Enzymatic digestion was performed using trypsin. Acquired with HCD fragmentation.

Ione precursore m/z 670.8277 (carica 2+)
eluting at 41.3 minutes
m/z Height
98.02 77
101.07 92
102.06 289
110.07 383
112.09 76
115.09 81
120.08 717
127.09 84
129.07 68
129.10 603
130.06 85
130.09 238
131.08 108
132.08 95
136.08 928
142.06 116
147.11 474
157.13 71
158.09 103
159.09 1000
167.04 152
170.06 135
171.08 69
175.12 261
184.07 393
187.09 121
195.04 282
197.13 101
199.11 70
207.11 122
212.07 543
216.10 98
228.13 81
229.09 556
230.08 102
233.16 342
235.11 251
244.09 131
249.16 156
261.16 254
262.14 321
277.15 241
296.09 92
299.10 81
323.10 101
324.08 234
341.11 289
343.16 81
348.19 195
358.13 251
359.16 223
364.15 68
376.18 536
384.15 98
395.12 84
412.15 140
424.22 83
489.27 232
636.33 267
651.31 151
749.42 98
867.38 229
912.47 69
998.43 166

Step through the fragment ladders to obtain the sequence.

The 2+ precursor ion, m/z 670.8277, has neutral mass 1339.641 Da.

Beginning at water plus a proton (19.018), read the y ions from the C-terminus:
y1 147.11: +128.09 = K
y2 262.14: +115.03 = D
y3 376.18: +114.04 = N
y4 489.27: +113.09 = L/I
y5 636.33: +147.06 = F
y6 749.42: +113.09 = L/I
y7 912.47: +163.05 = Y
Going from the last y ion to the whole peptide (MH+): 428.18 = an unassigned stretch

b ladder as read from the N-terminus, with a proton (1.007) as the base:
b2 229.09: +228.08 = possibly M + P, or N + N
b3 358.13: +129.04 = E

The complement of y 912.47 lies 71.06 from b 358.13: A

Putting the steps together: [228.08 Da]EAYLFLNDK. This is not a full sequence. L = Leu or Ile.

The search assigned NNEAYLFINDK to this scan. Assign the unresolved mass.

228.08 Da is NN, whose residues add up to 228.086.
The whole peptide comes to 1339.641 Da, against 1339.641 measured.

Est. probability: 0.99
Peak labels: 102.06 = immonium E, 120.08 = immonium F, 129.10 = y1-H2O, 130.09 = y1-NH3, 136.08 = immonium Y, 147.11 = y1, 207.11 = int AY-CO, 212.07 = b2-NH3, 216.10 = int NE-CO, 228.13 = int IN, 229.09 = b2, 230.08 = int ND, 233.16 = int LF-CO, 235.11 = int AY, 244.09 = int NE, 249.16 = int YL-CO, 261.16 = int LF, 262.14 = y2, 277.15 = int YL, 341.11 = b3-NH3, 343.16 = int IND, 348.19 = int AYL, 358.13 = b3, 359.16 = y3-NH3, 364.15 = int EAY, 376.18 = y3, 412.15 = b4-NH3, 424.22 = int YLF, 489.27 = y4, 636.33 = y5, 749.42 = y6, 912.47 = y7